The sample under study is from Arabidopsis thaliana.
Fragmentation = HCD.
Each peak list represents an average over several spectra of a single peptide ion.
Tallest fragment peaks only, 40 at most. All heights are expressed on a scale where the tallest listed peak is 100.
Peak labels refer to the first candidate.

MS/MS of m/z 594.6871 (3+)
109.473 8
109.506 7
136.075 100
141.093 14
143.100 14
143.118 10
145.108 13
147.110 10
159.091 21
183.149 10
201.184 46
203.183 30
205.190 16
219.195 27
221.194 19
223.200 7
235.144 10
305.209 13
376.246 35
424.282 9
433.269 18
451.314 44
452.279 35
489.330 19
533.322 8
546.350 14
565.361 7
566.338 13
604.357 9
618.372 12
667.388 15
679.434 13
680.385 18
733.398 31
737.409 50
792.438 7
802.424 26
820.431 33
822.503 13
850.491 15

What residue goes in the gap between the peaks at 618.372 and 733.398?
The step is 115.026; aspartate (D) has residue mass 115.027 and matches it.

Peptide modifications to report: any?
Yes, as follows: an iTRAQ 8-plex tag on the N-terminus and an iTRAQ 8-plex tag on K11.

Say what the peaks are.
ion	m/z
y1	451.314
y2	566.338
y3	679.434
b1	376.246
b2	489.330
b3	618.372
b4	733.398
b5	820.431
b5-H2O	802.424
a5	792.438
whole tag	305.209

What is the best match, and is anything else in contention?
(+304.21)-ALEDSIAVLDK(+304.21) (0.99)

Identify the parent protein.
T-complex protein 1 subunit gamma (CCT3, Q84WV1), residues 127 to 137.

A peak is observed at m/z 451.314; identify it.
The annotation at m/z 451.314 is y1, which stands for the last residue (K), charge 1+.